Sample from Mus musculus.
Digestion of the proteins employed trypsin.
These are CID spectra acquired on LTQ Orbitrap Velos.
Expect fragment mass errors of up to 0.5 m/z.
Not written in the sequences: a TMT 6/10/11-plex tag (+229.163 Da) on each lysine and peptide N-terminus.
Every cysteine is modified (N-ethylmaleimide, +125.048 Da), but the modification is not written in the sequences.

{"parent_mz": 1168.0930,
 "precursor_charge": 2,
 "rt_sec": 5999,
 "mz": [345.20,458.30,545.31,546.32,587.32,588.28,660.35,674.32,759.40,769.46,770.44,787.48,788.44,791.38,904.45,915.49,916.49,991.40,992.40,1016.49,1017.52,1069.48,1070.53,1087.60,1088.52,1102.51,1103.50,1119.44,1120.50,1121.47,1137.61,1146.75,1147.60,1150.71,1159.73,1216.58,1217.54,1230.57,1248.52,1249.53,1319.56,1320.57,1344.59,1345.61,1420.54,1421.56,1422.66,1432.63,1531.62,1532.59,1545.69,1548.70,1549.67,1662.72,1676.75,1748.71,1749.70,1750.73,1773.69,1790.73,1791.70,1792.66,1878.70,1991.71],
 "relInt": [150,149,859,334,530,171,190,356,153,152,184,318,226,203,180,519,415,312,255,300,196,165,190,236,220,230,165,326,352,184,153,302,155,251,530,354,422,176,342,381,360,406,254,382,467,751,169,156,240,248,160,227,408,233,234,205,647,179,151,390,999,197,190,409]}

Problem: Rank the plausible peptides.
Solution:
1) DLESLQTAEQSLMDLQER - 99%

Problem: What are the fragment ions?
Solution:
  345.20 b1+
  458.30 b2+
  545.31 y4+
  546.32 y4+ isotope
  587.32 b3+
  588.28 b3+ isotope
  660.35 y5+
  674.32 b4+
  759.40 a5+
  769.46 b5-H2O+
  787.48 b5+
  791.38 y6+
  904.45 y7+
  915.49 b6+
  991.40 y8+
  1016.49 b7+
  1017.52 b7+ isotope
  1069.48 b8-H2O+
  1070.53 b8-NH3+
  1087.60 b8+
  1102.51 y9-NH3+
  1103.50 y9-NH3+ isotope
  1119.44 y9+
  1216.58 b9+
  1230.57 y10-H2O+
  1248.52 y10+
  1319.56 y11+
  1344.59 b10+
  1420.54 y12+
  1531.62 y13-NH3+
  1532.59 y13-NH3+ isotope
  1548.70 y13+
  1748.71 y15+
  1773.69 b14-NH3+
  1790.73 b14+